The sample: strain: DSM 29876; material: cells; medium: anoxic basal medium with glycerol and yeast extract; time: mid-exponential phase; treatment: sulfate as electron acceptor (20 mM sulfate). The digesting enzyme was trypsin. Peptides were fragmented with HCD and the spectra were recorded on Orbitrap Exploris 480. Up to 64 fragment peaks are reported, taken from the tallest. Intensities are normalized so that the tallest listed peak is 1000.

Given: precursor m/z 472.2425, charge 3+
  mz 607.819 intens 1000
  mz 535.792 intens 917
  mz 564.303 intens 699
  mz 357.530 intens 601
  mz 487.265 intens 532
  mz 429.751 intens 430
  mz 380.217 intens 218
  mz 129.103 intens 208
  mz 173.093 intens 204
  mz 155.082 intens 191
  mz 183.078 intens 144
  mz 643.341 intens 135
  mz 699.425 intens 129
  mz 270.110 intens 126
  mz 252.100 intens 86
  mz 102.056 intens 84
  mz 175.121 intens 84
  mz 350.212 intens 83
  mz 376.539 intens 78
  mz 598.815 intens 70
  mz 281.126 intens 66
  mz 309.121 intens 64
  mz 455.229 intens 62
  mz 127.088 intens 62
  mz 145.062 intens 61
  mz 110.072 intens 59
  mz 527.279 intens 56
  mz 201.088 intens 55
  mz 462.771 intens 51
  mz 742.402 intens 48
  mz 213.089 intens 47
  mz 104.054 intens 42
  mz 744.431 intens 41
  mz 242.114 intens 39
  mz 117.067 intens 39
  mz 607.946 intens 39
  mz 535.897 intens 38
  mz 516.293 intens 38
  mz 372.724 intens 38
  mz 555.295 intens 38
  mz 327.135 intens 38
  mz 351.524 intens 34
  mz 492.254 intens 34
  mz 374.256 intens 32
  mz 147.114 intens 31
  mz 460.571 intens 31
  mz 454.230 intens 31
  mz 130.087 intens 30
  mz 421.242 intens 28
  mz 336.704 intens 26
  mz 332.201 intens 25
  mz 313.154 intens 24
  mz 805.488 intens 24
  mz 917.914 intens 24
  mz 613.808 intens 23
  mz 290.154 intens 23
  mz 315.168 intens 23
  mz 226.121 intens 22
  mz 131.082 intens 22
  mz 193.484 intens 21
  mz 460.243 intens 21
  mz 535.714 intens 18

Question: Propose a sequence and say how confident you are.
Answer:
1. EASGPDVSRGGVQR [0.99]

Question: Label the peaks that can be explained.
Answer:
y12++: 607.819
y10++: 535.792
y11++: 564.303
y9++: 487.265
y8++: 429.751
y7++: 380.217
a2: 173.093
int GP: 155.082
b2-H2O: 183.078
y13++: 643.341
b3-H2O: 270.110
a1: 102.056
y1: 175.121
y11+++: 376.539
y12-H2O++: 598.815
int GP-CO: 127.088
int SG: 145.062
y10-NH3++: 527.279
b2: 201.088
y7-NH3: 742.402
int PD: 213.089
int SGP: 242.114
int SG-CO: 117.067
y5: 516.293
y11-H2O++: 555.295
b4-H2O: 327.135
y8-NH3++: 421.242
y6++: 336.704
int ASGP: 313.154